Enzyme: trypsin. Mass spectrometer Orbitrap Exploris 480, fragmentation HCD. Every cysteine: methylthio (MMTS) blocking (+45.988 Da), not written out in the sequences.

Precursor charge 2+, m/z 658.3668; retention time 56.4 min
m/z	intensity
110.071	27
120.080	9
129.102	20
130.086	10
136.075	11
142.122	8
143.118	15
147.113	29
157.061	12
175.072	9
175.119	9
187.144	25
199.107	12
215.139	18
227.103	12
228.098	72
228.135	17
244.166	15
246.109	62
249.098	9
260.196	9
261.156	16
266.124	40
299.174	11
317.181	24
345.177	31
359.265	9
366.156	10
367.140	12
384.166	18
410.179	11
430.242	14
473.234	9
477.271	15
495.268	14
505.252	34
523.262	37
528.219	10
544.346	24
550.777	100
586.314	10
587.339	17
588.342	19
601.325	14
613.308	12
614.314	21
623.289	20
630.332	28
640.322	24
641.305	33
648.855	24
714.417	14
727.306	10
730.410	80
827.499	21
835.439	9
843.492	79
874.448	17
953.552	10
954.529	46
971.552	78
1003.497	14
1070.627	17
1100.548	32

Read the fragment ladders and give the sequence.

Precursor: m/z 658.3668; charge: 2+; neutral mass: 1314.719 Da.

y series (read from the C-terminus; start 19.018, water plus a proton):
y1 147.113: +128.095 = K
y2 260.196: +113.083 = L/I
y3 359.265: +99.069 = V
y5 544.346: +185.081 = tentatively A + N, or G + Q, order unknown
y ion 730.410: +186.064 = tentatively W, or A + D, or E + G, order unknown
y ion 843.492: +113.082 = L/I
y ion 971.552: +128.060 = Q
y ion 1070.627: +99.075 = V
From the end of the y ladder to the whole peptide (MH+): 245.10 = tentatively M + N, order unknown

b fragments, read from the N-terminus, starting with one proton (1.007):
b2 175.072: +174.065 = tentatively S + S
b3 246.109: +71.037 = A
b4 345.177: +99.068 = V
b5 473.234: +128.057 = Q
b6 586.314: +113.080 = L/I

Putting the steps together: [174.065 Da]AVQL[186.064 Da][185.081 Da]VLK. This is not a full sequence. Mass does not tell L from I, so L stands for either.

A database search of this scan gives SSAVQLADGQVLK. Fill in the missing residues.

- SS: calculated 174.064, observed 174.065
- AD: calculated 186.064, observed 186.064
- GQ: calculated 185.080, observed 185.081
Whole peptide: calculated 1314.714 Da, measured 1314.719.

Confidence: 99%
Peak annotations: 730.410: y7 | 843.492: y8 | 971.552: y9 | 228.098: b3-H2O | 246.109: b3 | 954.529: y9-NH3 | 345.177: b4 | 147.113: y1 | 317.181: a4 | 544.346: y5 | 129.102: y1-H2O | 1070.627: y10 | 228.135: int(VQ) | 477.271: y9-H2O 2+ | 157.061: b2-H2O | 299.174: int(AVQ) | 586.314: b6 | 130.086: y1-NH3 | 359.265: y3 | 260.196: y2 | 175.072: b2 | 473.234: b5